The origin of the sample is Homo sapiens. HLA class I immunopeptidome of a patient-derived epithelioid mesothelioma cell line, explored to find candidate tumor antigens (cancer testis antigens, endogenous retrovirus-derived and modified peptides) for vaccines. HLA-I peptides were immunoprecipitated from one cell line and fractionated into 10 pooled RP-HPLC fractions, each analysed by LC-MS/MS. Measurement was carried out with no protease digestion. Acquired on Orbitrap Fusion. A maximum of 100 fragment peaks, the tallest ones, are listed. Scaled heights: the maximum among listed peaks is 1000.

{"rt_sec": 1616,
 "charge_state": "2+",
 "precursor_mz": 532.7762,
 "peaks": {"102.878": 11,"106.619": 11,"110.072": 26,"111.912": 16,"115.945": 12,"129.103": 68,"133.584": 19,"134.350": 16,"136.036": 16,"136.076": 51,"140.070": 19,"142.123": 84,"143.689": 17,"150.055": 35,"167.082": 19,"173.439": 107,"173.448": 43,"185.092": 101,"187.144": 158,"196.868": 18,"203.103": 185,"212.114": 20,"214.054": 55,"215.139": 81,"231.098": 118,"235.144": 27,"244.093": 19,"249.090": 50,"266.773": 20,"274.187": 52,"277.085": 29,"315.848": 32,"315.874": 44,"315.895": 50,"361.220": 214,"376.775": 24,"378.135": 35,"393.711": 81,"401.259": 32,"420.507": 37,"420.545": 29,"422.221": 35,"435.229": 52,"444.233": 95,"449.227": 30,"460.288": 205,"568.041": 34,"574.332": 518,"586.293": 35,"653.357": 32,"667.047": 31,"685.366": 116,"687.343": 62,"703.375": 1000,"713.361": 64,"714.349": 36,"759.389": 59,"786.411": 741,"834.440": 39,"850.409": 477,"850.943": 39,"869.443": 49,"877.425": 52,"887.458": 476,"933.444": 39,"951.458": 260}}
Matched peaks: 274.187 (y2); 361.220 (y3); 460.288 (y4); 574.332 (y5); 703.375 (y6); 850.409 (y7); 951.458 (y8); 215.139 (b2); 685.366 (y6-H2O); 786.411 (y7-CH4SO); 887.458 (y8-CH4SO); 933.444 (y8-H2O); 187.144 (a2); 244.093 (EN internal); 249.090 (TM[Oxidation] internal); 277.085 (M[Oxidation]E internal); 378.135 (TM[Oxidation]E internal)
Proposed sequence: ITM[Oxidation]ENVSRV
Match confidence: near certain
Mods: oxidation on M3; Molecular formula: C43H77N13O16S; Precursor error: +4.4 ppm; Bonds covered: 7 of 8; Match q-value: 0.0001; Protein: PR domain zinc finger protein 4 (PRDM4, Q9UKN5); Protein's organism: Homo sapiens; Precursor neutral mass: 1063.538 Da